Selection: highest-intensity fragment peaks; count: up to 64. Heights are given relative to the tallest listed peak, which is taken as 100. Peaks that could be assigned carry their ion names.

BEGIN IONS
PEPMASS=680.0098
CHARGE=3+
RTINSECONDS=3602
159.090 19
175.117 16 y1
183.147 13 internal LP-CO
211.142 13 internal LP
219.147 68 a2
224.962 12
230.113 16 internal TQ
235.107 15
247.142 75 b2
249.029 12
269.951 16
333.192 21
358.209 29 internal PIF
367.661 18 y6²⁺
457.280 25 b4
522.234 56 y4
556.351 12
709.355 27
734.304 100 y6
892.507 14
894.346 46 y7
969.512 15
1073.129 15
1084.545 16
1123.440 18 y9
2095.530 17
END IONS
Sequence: FVLPIFVVTQC(+57.02)PDSMER
Estimated confidence: 0.90
Mods: carbamidomethylation on C11
Elemental formula: C92H144N22O26S2
Monoisotopic mass: 2037.0064 Da
Precursor mass error: +0.6 ppm
Intensity explained: 70%
Bonds covered: 7 of 16
Organism: Toxoplasma gondii
Neutral mass: 2037.008 Da
Residues whose order the peaks leave open: F1-V2, L3-P4, I5-V8, T9-Q10, P12-D13, S14-E16

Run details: Species: Toxoplasma gondii GT1. Digestion: trypsin. MS/MS acquired on Q Exactive Plus.